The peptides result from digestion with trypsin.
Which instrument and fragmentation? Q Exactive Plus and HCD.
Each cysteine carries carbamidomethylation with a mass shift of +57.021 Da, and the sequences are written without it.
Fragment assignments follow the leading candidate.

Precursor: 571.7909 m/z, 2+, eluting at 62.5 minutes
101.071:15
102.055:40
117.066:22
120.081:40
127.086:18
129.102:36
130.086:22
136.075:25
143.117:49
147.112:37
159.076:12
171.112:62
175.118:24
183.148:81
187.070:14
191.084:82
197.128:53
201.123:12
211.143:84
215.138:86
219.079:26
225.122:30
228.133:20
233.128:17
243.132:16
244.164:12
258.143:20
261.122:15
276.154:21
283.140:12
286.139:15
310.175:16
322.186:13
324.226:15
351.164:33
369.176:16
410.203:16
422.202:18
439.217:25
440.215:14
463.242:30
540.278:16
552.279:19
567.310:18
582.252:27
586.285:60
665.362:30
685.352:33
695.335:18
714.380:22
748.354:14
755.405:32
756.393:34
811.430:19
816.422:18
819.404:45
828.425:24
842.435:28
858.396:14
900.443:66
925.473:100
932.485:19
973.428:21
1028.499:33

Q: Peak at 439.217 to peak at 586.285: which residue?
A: A difference of 147.068 is observed; it matches phenylalanine (F), residue mass 147.068.

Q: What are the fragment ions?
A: y1 = 147.112; y2 = 276.154; y3 = 439.217; y4 = 586.285; y5 = 685.352; y6 = 756.393; y8 = 900.443; b2 = 243.132; y1-H2O = 129.102; y1-NH3 = 130.086; y2-H2O = 258.143; b2-H2O = 225.122; b4-H2O = 369.176; b5-H2O = 440.215; a1 = 102.055; a2 = 215.138; internal VFY = 410.203; imm F = 120.081; imm Y = 136.075

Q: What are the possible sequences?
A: ELGSAVFYEK
Match probability: 0.99
Probable second peptide in the scan: GLDYIYEDR (2+, m/z 572.27): b2 = 171.112; y1 = 175.118; b3 = 286.139; y4 = 582.252; y5 = 695.335; y6 = 858.396; y7 = 973.428